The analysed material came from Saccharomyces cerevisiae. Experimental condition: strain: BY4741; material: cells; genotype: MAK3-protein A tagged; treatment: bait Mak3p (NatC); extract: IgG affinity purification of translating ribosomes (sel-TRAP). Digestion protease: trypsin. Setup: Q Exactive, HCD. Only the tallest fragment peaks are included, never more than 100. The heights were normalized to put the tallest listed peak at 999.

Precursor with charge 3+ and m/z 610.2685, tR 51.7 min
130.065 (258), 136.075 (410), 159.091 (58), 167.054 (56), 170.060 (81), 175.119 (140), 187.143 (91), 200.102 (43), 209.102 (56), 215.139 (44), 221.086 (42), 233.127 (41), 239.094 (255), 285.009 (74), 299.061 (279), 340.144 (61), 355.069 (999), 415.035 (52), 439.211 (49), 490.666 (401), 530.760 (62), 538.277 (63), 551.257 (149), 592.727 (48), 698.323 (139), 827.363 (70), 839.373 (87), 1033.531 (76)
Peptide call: AHMVVEDGYEFFNDR
Probability correct: 99%
Mods: none; Formula: C81H113N21O26S; Monoisotopic mass: 1827.7886 Da; Precursor mass error: -2.7 ppm; Cleavages seen: 9 of 14; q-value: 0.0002; Precursor neutral mass: 1827.784 Da
Ions assigned:
- y1 +R, 175.119
- y4 +FND, 551.257
- y5 +F, 698.323
- y6 +E, 827.363
- b2 +AH, 209.102
- b3 +M, 340.144
- b4 +V, 439.211
- b5 +V, 538.277
- b8 +EDG, 839.373
- imm Y, 136.075